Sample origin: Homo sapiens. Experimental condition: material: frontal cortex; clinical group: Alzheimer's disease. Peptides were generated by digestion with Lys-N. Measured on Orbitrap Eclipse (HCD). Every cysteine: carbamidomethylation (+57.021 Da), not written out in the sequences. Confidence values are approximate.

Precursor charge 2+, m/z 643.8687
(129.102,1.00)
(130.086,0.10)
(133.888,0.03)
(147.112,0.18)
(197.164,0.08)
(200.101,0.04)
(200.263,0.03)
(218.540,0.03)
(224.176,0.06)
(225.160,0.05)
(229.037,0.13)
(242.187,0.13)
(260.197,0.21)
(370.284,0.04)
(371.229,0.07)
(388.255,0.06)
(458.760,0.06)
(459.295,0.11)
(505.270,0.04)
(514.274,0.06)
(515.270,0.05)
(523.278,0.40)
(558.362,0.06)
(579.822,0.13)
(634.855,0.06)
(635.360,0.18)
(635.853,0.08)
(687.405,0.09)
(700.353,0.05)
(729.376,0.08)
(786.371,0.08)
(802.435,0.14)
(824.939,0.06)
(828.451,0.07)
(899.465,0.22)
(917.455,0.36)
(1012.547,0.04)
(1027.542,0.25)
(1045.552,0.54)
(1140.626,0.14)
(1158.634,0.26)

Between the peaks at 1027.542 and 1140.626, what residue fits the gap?
Peak-to-peak difference 113.084; matches leucine or isoleucine (L/I), residue mass 113.084.

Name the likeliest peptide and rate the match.
1. KLKDDEVAQLK (0.99)

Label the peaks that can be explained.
[(147.11, "y1+"), (260.20, "y2+"), (388.26, "y3+"), (459.30, "y4+"), (558.36, "y5+"), (687.41, "y6+"), (802.44, "y7+"), (917.46, "y8+"), (1045.55, "y9+"), (523.28, "y9++"), (1158.63, "y10+"), (579.82, "y10++"), (242.19, "b2+"), (370.28, "b3+"), (729.38, "b6+"), (828.45, "b7+"), (1027.54, "b9+"), (514.27, "b9++"), (1140.63, "b10+"), (129.10, "y1-H2O+"), (130.09, "y1-NH3+"), (371.23, "y3-NH3+"), (224.18, "b2-H2O+"), (225.16, "b2-NH3+"), (505.27, "b9-H2O++"), (634.86, "precursor-H2O++"), (635.36, "precursor-NH3++")]

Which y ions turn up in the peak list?
y1, y2, y3, y4, y5, y6, y7, y8, y9 and y10.

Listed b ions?
b2, b3, b6, b7, b9 and b10.

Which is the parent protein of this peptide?
L-lactate dehydrogenase B chain (LDHB, P07195), residues 308 to 318.

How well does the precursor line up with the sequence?
The error is -1.0 ppm relative to the theoretical m/z of 643.8694.